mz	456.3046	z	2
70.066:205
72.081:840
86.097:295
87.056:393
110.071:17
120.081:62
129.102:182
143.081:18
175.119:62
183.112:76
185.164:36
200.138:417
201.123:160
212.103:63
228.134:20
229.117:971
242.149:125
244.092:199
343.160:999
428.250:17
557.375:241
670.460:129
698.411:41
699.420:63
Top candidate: AAVLGIVLR - 98%
Theoretical neutral mass: 910.5964 Da
Precursor error: -1.9 ppm
Backbone bonds with an ion: 4 of 8
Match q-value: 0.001
Source protein: histidine kinase (PP_2356, Q88KD4)
Residues: 506-514
Organism: Pseudomonas putida
Order taken from the database: G5-L8
Peak annotations:
70.066:205 none
72.081:840 V immonium
86.097:295 L/I immonium
87.056:393 none
110.071:17 none
120.081:62 none
129.102:182 none
143.081:18 b2
175.119:62 y1
183.112:76 none
185.164:36 none
200.138:417 none
201.123:160 none
212.103:63 none
228.134:20 none
229.117:971 none
242.149:125 b3
244.092:199 none
343.160:999 none
428.250:17 none
557.375:241 y5
670.460:129 y6
698.411:41 none
699.420:63 none

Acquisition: This sample is of Pseudomonas putida KT2440 origin. Sample conditions: strain: PaW85 (KT2440 isogenic); material: whole cells; genotype: rluA deletion; medium: M9 glucose + casamino acids; time: mid-log phase. Cleavage enzyme: trypsin. The instrument used was LTQ Orbitrap XL.